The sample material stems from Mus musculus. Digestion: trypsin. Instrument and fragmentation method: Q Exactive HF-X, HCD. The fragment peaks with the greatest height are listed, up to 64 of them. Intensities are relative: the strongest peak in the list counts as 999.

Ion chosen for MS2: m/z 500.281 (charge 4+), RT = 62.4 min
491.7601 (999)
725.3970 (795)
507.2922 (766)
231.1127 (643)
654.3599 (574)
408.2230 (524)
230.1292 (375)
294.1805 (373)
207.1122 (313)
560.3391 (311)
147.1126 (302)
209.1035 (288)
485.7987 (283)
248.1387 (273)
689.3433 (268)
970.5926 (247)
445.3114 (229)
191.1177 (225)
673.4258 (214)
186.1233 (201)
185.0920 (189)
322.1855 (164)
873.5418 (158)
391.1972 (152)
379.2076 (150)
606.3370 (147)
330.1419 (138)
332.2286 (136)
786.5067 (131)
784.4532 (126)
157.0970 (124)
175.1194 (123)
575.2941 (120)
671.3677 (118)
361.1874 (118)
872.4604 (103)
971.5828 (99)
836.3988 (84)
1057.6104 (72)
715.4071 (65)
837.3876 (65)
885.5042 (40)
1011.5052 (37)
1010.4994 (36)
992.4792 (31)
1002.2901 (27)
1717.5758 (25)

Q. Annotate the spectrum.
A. y1 (147.1126), y3 (332.2286), y4 (445.3114), y5 (560.3391), y6 (673.4258), y7 (786.5067), y8 (873.5418), y9 (970.5926), y9^2 (485.7987), y10 (1057.6104), b2 (209.1035), b3 (322.1855), b4 (379.2076), b6 (606.3370), b10-18 (1010.4994), b10-18 iso1 (1011.5052)

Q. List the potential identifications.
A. AHLGLNTSFSPSLLDIGKK
Certainty: 0.99
Also possible: none in contention
Likely interfering peptide: QFAFVNFK (2+), giving y2 (294.1805), y3 (408.2230), y4 (507.2922), y5 (654.3599), y6 (725.3970), y7 (872.4604)